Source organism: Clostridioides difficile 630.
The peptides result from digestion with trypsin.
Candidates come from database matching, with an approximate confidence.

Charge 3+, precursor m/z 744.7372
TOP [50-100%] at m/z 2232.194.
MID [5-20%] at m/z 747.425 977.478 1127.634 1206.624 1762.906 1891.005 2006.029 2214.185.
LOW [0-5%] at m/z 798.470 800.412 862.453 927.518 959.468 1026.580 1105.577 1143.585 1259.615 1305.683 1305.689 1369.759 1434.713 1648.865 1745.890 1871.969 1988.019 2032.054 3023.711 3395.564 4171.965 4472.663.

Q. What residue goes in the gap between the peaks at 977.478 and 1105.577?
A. Observed 128.099, residue mass 128.095, matched to lysine (K).

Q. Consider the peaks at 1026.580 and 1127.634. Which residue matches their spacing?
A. The gap comes to 101.054. The residue that fits is threonine (T), residue mass 101.048.

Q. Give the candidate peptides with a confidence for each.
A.
* LIDKNTIEVTKDDGTVETIK - 0.99

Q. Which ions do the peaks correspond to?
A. {"747.425": "y7+", "798.470": "b7+", "862.453": "y8+", "927.518": "b8+", "959.468": "y9-H2O+", "977.478": "y9+", "1026.580": "b9+", "1105.577": "y10+", "1127.634": "b10+", "1206.624": "y11+", "1305.689": "y12+", "1648.865": "y15+", "1745.890": "y16-NH3+", "1762.906": "y16+", "1871.969": "b17+", "1891.005": "y17+", "1988.019": "y18-H2O+", "2006.029": "y18+", "2232.194": "precursor+"}